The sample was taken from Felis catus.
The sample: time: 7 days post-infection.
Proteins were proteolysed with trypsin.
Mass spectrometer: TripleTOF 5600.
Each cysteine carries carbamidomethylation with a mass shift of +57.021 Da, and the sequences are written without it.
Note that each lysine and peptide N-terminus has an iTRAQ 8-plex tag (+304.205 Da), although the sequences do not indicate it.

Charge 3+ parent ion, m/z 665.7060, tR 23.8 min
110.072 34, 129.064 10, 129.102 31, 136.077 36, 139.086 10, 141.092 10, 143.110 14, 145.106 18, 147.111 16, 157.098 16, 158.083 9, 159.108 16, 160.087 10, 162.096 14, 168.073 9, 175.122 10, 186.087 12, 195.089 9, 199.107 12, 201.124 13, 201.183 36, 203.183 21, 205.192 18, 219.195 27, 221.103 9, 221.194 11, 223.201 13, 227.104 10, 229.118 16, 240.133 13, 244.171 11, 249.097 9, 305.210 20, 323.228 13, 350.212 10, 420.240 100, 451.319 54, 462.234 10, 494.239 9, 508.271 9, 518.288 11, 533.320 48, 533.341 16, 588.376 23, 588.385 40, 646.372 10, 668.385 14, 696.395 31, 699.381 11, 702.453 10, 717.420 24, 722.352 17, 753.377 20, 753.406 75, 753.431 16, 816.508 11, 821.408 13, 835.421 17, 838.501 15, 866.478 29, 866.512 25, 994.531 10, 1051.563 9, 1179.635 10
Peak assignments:
110.072: immonium H
136.077: immonium Y
186.087: internal QG
201.124: internal VE-CO
229.118: internal VE
305.210: intact tag
350.212: y3-H2O²⁺
420.240: b1
451.319: y1
462.234: internal YGLQ
494.239: internal QVEH
533.320: b2
588.376: y2
668.385: a3
696.395: b3
717.420: y3
753.406: b4
838.501: a5
866.478: b5
1051.563: b7
1179.635: b8
Peptide candidates:
1) DIYGLQGQVEHK | 99%
Modifications: only the fixed ones; Chemical formula: C75[13C]14H143N23[15N]2O26; Theoretical neutral mass: 1994.1046 Da; Precursor mass error: -4.2 ppm; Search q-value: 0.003; Protein: Lipid droplet-associated hydrolase (LDAH, A0ABI7X6N9); Organism: Felis catus; Measured neutral mass: 1994.096 Da; Residues the ladder does not order: Q6-G7